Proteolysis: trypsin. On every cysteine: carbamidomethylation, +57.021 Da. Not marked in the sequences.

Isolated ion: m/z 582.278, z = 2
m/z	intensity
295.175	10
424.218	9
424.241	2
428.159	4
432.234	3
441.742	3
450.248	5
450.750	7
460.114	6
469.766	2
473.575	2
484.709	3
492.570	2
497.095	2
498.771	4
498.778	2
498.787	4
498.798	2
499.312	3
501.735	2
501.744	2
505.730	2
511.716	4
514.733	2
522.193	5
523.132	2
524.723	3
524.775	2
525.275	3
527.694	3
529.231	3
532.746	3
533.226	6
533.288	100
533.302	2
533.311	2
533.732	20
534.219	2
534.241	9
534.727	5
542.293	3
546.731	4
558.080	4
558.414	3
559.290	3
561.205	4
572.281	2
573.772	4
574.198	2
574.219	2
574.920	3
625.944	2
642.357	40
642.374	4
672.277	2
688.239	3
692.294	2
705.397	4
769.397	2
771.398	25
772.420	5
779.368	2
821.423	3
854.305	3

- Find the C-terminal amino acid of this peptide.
  R (arginine).

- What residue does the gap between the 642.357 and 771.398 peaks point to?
  The difference is 129.041, which corresponds to glutamate (E), residue mass 129.043.

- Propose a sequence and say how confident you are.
  S[Phospho]PKEPEQLR (confidence 98%)

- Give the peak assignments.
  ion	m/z
b3-98	295.175
b4-98	424.218
y7-17(2+)	441.742
y7(2+)	450.248
y8(2+)	498.778
b4	522.193
prec-98(2+)	533.288
prec-17(2+)	573.772
y5	642.357
y6	771.398

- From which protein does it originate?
  Heterogeneous nuclear ribonucleoprotein A1 (HNRNPA1, P09651), residues 6 to 14; number of other genes with the same peptide: 2.

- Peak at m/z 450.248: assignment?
  That peak, m/z 450.248, is y7(2+): the last 7 residues (KEPEQLR), charge 2+.

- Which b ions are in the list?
  b4.

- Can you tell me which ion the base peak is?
  Assignment for m/z 533.288: prec-98(2+), i.e. the whole peptide after loss of phosphoric acid.